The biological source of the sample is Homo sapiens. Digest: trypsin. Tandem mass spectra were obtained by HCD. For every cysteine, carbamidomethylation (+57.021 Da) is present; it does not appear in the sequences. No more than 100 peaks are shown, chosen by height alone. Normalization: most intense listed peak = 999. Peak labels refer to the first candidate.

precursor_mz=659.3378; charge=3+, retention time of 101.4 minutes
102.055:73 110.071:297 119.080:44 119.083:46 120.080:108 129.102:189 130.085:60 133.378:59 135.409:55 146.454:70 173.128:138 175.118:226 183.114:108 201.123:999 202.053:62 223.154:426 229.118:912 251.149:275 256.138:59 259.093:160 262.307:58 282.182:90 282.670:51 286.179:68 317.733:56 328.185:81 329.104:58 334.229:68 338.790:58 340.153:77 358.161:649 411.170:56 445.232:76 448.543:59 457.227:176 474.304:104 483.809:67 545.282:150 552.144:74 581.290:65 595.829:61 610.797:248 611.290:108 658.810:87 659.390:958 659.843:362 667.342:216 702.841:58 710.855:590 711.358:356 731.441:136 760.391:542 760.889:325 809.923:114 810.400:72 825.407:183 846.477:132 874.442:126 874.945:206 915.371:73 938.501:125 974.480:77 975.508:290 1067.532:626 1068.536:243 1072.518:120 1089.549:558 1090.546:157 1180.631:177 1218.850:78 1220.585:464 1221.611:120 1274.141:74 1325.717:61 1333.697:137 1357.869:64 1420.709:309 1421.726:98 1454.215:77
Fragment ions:
y1 175.118
y4 474.304
y6 731.441
y7 846.477
y8 975.508
y9 1089.549
y9^2 545.282
y10 1220.585
y10^2 610.797
y11 1333.697
y11^2 667.342
y12 1420.709
y12^2 710.855
y13^2 760.391
y14^2 809.923
y15^2 874.442
b2 229.118
b3 358.161
b4 457.227
y9-NH3 1072.518
b3-H2O 340.153
a2 201.123
internal EE 259.093
internal EVV 328.185
immonium E 102.055
y12^2 iso1 711.358
y13^2 iso1 760.889
y15^2 iso1 874.945
y9 iso1 1090.546
Top hit: VEEVVSLMNEDEKTVVR
Match probability: 0.99
Other contenders: nothing close
Precursor mass error: -0.8 ppm
Explained intensity: 56%
From protein: Inhibitor of nuclear factor kappa-B kinase subunit beta (IKBKB, O14920)
Species: Homo sapiens
Observed mass: 1974.992 Da